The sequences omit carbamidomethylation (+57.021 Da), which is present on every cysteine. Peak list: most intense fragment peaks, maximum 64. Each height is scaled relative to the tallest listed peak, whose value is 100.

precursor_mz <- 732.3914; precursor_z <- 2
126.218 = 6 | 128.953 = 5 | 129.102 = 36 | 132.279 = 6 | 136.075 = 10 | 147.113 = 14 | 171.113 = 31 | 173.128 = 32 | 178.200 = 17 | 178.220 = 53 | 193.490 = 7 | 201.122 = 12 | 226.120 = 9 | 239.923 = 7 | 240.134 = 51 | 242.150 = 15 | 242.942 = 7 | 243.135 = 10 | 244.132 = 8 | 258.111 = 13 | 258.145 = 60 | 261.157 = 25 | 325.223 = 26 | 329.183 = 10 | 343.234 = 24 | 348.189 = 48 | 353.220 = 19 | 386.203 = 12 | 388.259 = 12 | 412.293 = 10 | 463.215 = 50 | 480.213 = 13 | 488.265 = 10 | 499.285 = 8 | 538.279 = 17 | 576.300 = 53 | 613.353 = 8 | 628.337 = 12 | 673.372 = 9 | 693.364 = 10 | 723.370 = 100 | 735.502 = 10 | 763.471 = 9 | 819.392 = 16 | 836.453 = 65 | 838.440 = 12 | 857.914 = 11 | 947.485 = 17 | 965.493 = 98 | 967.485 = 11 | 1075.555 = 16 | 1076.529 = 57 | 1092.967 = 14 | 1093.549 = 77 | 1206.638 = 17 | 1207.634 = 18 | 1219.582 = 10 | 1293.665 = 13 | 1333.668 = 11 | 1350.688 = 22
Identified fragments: 723.370 -> y6, 965.493 -> y8, 1093.549 -> y9, 836.453 -> y7, 258.145 -> b3, 1076.529 -> y9-NH3, 576.300 -> y5, 240.134 -> b3-H2O, 463.215 -> y4, 348.189 -> y3, 129.102 -> y1-H2O, 173.128 -> internal SL-CO, 171.113 -> b2, 261.157 -> y2, 1350.688 -> y12, 353.220 -> b4-H2O, 1207.634 -> y10 iso1, 1206.638 -> y10, 538.279 -> y9-H2O²⁺, 947.485 -> y8-H2O, 1075.555 -> y9-H2O, 242.150 -> internal LQ, 147.113 -> y1, 1293.665 -> y11, 258.111 -> internal QE, 201.122 -> internal SL, 628.337 -> b6, 386.203 -> internal GSLQ, 1333.668 -> y12-NH3, 243.135 -> internal EL, 329.183 -> internal SLQ, 499.285 -> b5, 244.132 -> y2-NH3
Best candidate: LGSLQELFLDSNK
Chance of being right: 0.99
PTMs: none
Chemical formula: C65H106N16O22
Calculated mass: 1462.7668 Da
Error: +1.0 ppm
Share of listed intensity explained: 75%
Bond coverage: 12 of 12
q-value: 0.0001

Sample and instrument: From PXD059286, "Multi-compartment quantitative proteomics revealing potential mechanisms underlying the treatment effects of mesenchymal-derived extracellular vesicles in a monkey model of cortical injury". Sample from Macaca mulatta. Sample conditions: material: depleted plasma; health: cortical injury of primary motor cortex; time: 14 days after injury (before second infusion). Proteins were proteolysed with trypsin. These are HCD spectra acquired on Orbitrap Fusion Lumos.